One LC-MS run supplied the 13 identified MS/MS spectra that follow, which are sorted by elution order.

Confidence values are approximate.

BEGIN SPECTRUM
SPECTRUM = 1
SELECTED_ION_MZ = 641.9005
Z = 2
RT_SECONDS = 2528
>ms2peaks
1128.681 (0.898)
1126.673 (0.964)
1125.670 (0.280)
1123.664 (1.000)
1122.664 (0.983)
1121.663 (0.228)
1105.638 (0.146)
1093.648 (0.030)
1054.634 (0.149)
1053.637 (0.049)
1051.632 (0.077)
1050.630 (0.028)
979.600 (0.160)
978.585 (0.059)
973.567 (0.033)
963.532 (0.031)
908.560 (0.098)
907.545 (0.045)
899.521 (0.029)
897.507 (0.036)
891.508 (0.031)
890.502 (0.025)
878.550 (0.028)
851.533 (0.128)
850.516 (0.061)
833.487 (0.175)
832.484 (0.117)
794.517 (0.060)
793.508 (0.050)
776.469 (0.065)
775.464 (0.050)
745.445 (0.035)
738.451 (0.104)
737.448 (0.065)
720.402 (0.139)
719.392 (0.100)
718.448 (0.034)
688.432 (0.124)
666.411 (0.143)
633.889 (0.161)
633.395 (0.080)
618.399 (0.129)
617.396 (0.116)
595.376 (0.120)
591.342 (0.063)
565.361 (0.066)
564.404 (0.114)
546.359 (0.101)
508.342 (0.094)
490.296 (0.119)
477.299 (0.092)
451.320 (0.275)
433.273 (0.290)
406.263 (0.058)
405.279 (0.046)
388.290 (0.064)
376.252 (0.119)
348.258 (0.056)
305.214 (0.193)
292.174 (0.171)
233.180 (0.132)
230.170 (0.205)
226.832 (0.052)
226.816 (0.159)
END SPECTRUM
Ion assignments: 451.320 [y1]; 508.342 [y2]; 595.376 [y3]; 666.411 [y4]; 737.448 [y5]; 433.273 [b1]; 546.359 [b2]; 617.396 [b3]; 688.432 [b4]; 775.464 [b5]; 832.484 [b6]; 405.279 [a1]; 633.395 [prec-NH3++]; 305.214 [cleaved tag]
Top candidate: (tmtpro)-QLAASGK(tmtpro)
Confidence: 0.99

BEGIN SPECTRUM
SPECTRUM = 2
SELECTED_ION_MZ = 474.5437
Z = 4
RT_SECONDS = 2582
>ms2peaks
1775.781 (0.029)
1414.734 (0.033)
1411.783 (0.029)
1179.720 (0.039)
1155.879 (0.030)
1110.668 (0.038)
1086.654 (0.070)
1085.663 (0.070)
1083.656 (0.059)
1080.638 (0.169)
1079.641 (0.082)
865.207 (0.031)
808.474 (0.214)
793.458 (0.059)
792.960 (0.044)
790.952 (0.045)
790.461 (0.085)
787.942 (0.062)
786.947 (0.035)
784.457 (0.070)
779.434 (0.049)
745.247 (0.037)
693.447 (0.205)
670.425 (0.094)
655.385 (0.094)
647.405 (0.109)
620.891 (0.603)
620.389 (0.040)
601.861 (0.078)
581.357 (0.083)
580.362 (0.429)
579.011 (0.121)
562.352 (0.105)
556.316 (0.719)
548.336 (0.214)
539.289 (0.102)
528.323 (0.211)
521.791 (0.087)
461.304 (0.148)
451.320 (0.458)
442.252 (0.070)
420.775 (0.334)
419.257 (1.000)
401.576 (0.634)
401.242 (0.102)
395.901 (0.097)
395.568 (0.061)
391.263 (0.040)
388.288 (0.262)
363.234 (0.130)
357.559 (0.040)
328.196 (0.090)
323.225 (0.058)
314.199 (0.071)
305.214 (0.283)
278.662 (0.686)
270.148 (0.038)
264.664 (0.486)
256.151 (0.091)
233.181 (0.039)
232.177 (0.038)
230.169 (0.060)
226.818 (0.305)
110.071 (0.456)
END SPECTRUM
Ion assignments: 451.320 [y1]; 580.362 [y2]; 693.447 [y3]; 808.474 [y4]; 620.891 [y5++]; 670.425 [y6++]; 419.257 [b1]; 556.316 [b2]; 278.662 [b2++]; 655.385 [b3]; 328.196 [b3++]; 363.234 [b4+++]; 601.861 [b5++]; 401.576 [b5+++]; 562.352 [y2-H2O]; 790.461 [y4-H2O]; 539.289 [b2-NH3]; 270.148 [b2-NH3++]; 391.263 [a1]; 528.323 [a2]; 548.336 [int(K(tmtpro)D)]; 647.405 [int(VK(tmtpro)D)]; 110.071 [imm(H)]; 305.214 [cleaved tag]
Top candidate: (tmtpro)-NHVK(tmtpro)DLEK(tmtpro)
Confidence: 0.99

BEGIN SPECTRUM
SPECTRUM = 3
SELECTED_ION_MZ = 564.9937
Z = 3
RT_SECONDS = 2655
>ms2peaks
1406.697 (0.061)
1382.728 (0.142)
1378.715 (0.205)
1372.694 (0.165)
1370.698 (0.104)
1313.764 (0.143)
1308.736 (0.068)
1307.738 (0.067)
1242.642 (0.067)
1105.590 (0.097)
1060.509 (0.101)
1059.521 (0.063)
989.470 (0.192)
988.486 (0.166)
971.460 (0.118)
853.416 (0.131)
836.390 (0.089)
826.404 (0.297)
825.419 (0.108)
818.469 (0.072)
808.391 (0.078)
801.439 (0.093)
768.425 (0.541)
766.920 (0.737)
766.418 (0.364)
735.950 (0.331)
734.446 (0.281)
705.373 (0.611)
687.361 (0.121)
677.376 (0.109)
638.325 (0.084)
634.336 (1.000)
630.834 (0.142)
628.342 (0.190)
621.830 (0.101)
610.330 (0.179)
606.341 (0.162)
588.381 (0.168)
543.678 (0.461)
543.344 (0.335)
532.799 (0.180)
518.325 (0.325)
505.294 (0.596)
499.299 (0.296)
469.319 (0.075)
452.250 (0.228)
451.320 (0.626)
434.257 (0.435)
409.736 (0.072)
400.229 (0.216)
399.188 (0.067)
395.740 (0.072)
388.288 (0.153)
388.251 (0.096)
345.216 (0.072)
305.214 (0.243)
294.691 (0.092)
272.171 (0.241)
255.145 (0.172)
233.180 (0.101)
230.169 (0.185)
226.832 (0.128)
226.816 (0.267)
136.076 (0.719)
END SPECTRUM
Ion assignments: 451.320 [y1]; 588.381 [y2]; 294.691 [y2++]; 345.216 [b3++]; 818.469 [b4]; 409.736 [b4++]; 1105.590 [b6]; 1242.642 [b7]; 621.830 [b7++]; 801.439 [b4-NH3]; 305.214 [cleaved tag]
Top candidate: (tmtpro)-RVEEWTHK(tmtpro)
Confidence: 0.90

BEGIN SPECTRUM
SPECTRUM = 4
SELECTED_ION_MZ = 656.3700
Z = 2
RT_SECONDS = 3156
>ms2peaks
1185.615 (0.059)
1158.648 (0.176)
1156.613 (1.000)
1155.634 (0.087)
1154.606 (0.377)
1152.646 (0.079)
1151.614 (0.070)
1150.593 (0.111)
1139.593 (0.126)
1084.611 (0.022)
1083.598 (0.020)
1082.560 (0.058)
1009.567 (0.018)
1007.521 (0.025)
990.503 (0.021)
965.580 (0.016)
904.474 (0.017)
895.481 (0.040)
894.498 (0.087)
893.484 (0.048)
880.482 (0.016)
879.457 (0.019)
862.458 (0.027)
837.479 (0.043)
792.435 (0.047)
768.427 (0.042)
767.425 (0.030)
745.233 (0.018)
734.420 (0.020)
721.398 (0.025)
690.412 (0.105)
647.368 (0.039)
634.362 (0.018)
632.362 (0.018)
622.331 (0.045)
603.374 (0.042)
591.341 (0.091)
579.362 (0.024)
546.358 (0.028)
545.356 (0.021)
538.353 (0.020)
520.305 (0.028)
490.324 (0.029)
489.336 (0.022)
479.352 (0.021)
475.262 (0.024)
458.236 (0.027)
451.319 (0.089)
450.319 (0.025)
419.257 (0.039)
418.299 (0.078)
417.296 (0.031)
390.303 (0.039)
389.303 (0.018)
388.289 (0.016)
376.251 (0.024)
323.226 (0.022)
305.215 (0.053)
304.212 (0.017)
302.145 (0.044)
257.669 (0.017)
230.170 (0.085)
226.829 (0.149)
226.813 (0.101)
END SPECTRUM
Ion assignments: 475.262 [y5]; 622.331 [y6]; 721.398 [y7]; 792.435 [y8]; 893.484 [y9]; 419.257 [b1]; 520.305 [b2]; 591.341 [b3]; 690.412 [b4]; 837.479 [b5]; 894.498 [b6]; 302.145 [y3-NH3]; 458.236 [y5-NH3]; 647.368 [prec-H2O++]; 305.215 [cleaved tag]
Top candidate: (tmtpro)-NTAVFGVGSR
Confidence: 0.99

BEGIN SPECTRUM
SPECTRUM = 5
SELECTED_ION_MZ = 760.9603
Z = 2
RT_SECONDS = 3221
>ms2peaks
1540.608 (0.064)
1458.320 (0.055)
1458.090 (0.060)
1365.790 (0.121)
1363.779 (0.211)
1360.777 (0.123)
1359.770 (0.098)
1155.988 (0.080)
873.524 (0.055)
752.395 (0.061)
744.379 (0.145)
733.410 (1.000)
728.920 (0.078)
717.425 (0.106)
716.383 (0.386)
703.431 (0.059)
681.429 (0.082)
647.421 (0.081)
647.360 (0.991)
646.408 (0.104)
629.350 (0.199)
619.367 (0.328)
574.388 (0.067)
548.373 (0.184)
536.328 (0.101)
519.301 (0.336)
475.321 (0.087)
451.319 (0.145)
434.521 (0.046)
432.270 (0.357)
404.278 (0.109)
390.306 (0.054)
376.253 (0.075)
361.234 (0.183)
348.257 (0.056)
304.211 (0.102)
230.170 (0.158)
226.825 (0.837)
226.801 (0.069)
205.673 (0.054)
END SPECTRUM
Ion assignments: 451.319 [y1]; 681.429 [y3]; 376.253 [b1]; 475.321 [b2]; 574.388 [b3]; 703.431 [b4]; 348.257 [a1]
Top candidate: (tmtpro)-AVVEHMVK(tmtpro)
Confidence: 0.90

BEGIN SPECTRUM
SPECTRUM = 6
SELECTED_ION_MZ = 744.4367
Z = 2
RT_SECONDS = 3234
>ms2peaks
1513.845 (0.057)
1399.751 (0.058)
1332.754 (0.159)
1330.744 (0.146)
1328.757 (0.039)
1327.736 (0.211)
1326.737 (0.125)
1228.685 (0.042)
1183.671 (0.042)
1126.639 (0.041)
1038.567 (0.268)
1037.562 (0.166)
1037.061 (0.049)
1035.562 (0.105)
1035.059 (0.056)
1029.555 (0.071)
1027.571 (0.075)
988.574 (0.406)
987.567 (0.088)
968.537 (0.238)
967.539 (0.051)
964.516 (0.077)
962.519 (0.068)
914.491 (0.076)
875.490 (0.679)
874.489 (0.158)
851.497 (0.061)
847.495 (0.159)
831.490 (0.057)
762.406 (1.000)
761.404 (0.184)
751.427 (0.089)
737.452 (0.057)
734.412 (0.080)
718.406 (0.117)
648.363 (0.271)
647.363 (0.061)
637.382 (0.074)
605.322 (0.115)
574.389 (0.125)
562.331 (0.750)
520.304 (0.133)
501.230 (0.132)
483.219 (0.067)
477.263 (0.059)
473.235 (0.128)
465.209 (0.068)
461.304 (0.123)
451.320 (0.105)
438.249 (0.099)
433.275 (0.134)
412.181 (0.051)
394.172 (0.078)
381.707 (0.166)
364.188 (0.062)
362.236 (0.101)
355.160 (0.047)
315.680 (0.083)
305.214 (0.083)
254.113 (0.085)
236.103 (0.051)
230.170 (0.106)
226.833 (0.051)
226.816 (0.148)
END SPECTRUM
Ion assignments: 451.320 [y1]; 637.382 [y3]; 751.427 [y4]; 914.491 [y5]; 1027.571 [y6]; 1126.639 [y7]; 362.236 [b1]; 461.304 [b2]; 574.389 [b3]; 737.452 [b4]; 851.497 [b5]; 1037.562 [b7]; 305.214 [cleaved tag]
Top candidate: (tmtpro)-GVLYNGEK(tmtpro)
Confidence: 0.90

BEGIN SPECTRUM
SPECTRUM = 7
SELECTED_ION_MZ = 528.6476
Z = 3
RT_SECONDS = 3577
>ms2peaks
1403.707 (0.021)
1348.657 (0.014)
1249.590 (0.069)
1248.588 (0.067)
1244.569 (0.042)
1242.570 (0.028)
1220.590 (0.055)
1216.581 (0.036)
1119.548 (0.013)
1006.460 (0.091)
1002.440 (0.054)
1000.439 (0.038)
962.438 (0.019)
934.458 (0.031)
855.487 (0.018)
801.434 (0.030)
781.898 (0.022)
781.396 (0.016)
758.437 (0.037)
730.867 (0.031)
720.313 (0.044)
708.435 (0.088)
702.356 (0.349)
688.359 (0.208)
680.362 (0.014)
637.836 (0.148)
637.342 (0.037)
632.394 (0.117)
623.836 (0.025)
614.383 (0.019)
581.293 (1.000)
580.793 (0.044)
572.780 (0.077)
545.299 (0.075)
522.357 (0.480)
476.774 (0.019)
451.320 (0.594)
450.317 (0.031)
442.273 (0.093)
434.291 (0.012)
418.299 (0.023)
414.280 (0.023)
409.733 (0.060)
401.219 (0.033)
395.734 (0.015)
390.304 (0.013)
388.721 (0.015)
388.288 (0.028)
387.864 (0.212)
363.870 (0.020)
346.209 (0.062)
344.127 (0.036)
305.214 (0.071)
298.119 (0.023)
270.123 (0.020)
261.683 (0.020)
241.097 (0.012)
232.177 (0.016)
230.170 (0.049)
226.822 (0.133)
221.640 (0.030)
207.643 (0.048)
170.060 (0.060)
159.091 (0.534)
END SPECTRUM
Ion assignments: 451.320 [y1]; 614.383 [y2]; 758.437 [y4]; 855.487 [y5]; 476.774 [y6++]; 418.299 [b1]; 632.394 [b3]; 434.291 [y1-NH3]; 390.304 [a1]; 305.214 [cleaved tag]
Top candidate: (tmtpro)-IVDPPGSYK(tmtpro)
Confidence: 0.90

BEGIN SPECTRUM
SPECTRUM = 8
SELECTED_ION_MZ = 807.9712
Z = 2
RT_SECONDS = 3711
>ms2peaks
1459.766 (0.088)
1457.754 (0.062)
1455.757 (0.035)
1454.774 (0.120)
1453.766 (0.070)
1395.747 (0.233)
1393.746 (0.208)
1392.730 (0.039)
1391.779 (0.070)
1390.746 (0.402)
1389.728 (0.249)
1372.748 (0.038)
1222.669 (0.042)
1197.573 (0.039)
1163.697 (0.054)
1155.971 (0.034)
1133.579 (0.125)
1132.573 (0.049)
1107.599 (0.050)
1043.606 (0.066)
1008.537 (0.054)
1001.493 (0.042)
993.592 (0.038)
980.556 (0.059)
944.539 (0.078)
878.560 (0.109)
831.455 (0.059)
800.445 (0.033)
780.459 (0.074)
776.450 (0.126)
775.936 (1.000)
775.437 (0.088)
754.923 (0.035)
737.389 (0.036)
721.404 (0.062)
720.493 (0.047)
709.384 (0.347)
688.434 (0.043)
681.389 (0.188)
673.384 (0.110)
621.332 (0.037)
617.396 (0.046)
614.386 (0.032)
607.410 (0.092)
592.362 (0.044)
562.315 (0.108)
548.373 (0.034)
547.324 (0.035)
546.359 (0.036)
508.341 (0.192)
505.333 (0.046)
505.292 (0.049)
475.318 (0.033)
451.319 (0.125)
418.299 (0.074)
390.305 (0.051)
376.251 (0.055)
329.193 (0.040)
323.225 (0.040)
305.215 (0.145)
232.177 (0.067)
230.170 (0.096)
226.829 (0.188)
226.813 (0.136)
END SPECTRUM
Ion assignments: 451.319 [y1]; 508.341 [y2]; 607.410 [y3]; 720.493 [y4]; 878.560 [y6]; 993.592 [y7]; 1163.697 [y9]; 737.389 [b4]; 1008.537 [b7]; 1107.599 [b8]; 673.384 [b4-CH4SO]; 831.455 [b6-CH4SO]; 944.539 [b7-CH4SO]; 1043.606 [b8-CH4SO]; 709.384 [a4]; 305.215 [cleaved tag]
Top candidate: (tmtpro)-M(ox)GLDGTLVGK(tmtpro)
Confidence: 0.90

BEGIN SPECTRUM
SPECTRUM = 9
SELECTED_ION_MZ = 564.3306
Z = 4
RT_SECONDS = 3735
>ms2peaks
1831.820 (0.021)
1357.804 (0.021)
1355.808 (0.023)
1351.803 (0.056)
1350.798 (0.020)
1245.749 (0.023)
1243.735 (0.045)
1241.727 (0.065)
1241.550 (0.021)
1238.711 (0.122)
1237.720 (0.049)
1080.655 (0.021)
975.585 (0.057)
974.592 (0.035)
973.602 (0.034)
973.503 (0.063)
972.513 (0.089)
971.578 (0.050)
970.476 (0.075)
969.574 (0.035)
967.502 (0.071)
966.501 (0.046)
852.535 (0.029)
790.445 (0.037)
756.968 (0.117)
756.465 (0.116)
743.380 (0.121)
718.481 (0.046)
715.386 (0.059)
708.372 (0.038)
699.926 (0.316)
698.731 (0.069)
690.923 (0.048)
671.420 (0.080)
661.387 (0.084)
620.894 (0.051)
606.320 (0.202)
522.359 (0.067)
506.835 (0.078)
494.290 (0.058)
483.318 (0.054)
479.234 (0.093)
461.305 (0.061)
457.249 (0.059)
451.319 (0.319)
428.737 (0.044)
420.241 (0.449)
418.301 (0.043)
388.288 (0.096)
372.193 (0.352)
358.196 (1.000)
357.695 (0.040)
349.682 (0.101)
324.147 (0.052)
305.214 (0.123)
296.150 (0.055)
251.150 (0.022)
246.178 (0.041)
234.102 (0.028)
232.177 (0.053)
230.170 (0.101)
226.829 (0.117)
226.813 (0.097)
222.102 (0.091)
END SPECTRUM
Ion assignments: 451.319 [y1]; 506.835 [y3++]; 620.894 [y5++]; 671.420 [y6++]; 699.926 [y7++]; 756.465 [y8++]; 420.241 [b1]; 606.320 [b2]; 743.380 [b3]; 372.193 [b3++]; 428.737 [b4++]; 457.249 [b5++]; 690.923 [y7-H2O++]; 715.386 [a3]; 305.214 [cleaved tag]; 756.968 [y8++ isotope]
Top candidate: (tmtpro)-DWHLGTDIEK(tmtpro)K(tmtpro)
Confidence: 0.99

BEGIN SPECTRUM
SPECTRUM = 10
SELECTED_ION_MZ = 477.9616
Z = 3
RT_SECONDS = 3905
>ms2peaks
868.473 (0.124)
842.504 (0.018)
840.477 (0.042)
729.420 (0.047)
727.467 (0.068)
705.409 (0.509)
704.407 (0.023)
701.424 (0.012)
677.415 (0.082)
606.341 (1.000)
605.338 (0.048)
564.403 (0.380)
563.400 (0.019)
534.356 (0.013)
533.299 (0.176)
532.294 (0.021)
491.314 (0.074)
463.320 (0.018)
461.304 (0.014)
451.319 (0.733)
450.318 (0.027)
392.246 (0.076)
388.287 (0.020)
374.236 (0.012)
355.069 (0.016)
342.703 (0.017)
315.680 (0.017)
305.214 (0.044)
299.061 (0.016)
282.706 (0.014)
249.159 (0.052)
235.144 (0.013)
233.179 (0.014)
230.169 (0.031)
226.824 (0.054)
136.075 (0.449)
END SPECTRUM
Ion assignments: 451.319 [y1]; 564.403 [y2]; 282.706 [y2++]; 727.467 [y3]; 392.246 [b1]; 491.314 [b2]; 606.341 [b3]; 705.409 [b4]; 868.473 [b5]; 463.320 [a2]; 677.415 [a4]; 840.477 [a5]; 136.075 [imm(Y)]; 305.214 [cleaved tag]
Top candidate: (tmtpro)-SVDVYLK(tmtpro)
Confidence: 0.98

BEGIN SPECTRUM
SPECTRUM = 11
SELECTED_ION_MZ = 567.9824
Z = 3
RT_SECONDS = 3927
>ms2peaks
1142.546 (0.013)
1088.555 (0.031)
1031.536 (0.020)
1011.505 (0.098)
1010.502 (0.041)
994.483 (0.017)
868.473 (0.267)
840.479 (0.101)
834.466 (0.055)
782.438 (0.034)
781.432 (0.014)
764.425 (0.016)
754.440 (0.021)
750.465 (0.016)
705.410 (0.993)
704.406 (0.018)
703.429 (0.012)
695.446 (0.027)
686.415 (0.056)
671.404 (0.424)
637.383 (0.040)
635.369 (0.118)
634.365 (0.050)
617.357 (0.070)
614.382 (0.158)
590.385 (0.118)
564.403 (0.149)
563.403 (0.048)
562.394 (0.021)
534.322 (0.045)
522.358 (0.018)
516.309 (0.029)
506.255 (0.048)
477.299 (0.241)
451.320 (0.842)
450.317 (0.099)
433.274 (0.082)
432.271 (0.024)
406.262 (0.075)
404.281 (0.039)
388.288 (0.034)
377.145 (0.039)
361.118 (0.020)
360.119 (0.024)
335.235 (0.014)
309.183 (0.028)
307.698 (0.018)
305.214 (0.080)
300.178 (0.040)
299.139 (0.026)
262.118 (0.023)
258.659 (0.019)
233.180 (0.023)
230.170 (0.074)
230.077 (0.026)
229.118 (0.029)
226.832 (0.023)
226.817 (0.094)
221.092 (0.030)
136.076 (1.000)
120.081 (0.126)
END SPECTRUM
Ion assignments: 451.320 [y1]; 614.382 [y2]; 307.698 [y2++]; 671.404 [y3]; 834.466 [y4]; 406.262 [b1]; 477.299 [b2]; 590.385 [b3]; 705.410 [b4]; 868.473 [b5]; 1031.536 [b6]; 1088.555 [b7]; 840.479 [a5]; 221.092 [int(YG)]; 229.118 [int(LD)]; 136.076 [imm(Y)]; 305.214 [cleaved tag]
Top candidate: (tmtpro)-TALDYYGYK(tmtpro)
Confidence: 0.99

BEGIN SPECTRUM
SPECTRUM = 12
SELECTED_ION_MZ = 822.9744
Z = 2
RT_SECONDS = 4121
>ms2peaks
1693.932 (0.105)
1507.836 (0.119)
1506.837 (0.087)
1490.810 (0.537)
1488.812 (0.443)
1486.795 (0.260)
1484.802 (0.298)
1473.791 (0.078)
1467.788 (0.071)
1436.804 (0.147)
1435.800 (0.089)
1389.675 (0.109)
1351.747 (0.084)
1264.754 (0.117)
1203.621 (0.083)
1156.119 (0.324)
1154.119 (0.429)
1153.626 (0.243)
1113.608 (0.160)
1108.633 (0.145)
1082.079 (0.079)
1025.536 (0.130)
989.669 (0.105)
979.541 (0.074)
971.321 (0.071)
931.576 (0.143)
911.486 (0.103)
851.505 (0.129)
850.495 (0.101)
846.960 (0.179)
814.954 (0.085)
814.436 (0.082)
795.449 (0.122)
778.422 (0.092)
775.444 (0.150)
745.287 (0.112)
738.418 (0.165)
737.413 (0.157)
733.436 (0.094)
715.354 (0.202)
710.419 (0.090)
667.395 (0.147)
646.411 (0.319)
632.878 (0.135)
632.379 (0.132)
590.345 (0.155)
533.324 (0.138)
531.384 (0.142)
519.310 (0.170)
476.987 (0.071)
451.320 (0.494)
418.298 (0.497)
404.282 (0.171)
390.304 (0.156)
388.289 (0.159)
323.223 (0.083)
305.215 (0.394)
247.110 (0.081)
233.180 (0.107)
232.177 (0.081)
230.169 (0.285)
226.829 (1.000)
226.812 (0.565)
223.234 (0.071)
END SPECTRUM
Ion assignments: 451.320 [y1]; 667.395 [y3]; 795.449 [y4]; 404.282 [b1]; 519.310 [b2]; 590.345 [b3]; 737.413 [b4]; 850.495 [b5]; 778.422 [y4-NH3]; 1108.633 [y7-H2O]; 305.215 [cleaved tag]
Top candidate: (tmtpro)-VDAFIQSEK(tmtpro)
Confidence: 0.90

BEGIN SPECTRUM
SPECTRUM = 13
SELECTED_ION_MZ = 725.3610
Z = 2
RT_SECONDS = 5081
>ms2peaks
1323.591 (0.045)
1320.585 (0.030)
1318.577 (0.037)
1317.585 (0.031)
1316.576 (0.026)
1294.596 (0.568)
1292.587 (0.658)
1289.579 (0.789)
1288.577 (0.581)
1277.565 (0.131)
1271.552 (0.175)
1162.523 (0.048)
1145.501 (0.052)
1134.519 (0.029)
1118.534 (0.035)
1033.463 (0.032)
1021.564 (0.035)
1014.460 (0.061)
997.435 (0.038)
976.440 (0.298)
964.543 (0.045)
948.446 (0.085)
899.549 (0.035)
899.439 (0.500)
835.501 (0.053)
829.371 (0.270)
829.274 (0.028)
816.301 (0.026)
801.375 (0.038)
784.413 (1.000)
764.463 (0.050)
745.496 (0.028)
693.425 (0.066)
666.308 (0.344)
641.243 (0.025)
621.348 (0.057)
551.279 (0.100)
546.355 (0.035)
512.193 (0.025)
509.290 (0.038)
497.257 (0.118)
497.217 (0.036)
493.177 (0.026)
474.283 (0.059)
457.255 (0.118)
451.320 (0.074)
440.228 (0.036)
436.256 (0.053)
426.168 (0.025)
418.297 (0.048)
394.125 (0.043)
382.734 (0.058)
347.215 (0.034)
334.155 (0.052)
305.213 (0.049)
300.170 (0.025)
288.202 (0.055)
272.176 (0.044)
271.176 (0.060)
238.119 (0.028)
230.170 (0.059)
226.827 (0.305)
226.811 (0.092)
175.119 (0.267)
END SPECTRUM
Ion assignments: 175.119 [y1]; 288.202 [y2]; 474.283 [y3]; 621.348 [y4]; 784.413 [y5]; 899.439 [y6]; 1014.460 [y7]; 436.256 [b1]; 551.279 [b2]; 666.308 [b3]; 829.371 [b4]; 976.440 [b5]; 1162.523 [b6]; 271.176 [y2-NH3]; 457.255 [y3-NH3]; 997.435 [y7-NH3]; 801.375 [a4]; 948.446 [a5]; 1134.519 [a6]; 272.176 [int(WL-CO)]; 300.170 [int(WL)]; 334.155 [int(FW)]; 394.125 [int(DDY)]; 426.168 [int(DYF)]; 497.217 [int(YFW)]; 305.213 [cleaved tag]
Top candidate: (tmtpro)-MDDYFWLR
Confidence: 0.99

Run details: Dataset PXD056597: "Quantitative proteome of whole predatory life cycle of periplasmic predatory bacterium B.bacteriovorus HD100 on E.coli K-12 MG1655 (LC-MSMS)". The specimen is from Bdellovibrio bacteriovorus HD100. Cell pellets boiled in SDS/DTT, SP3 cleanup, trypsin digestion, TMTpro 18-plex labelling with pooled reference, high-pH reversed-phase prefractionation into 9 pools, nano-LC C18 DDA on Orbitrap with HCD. The proteins were cleaved with trypsin. The data come from Orbitrap Fusion Lumos.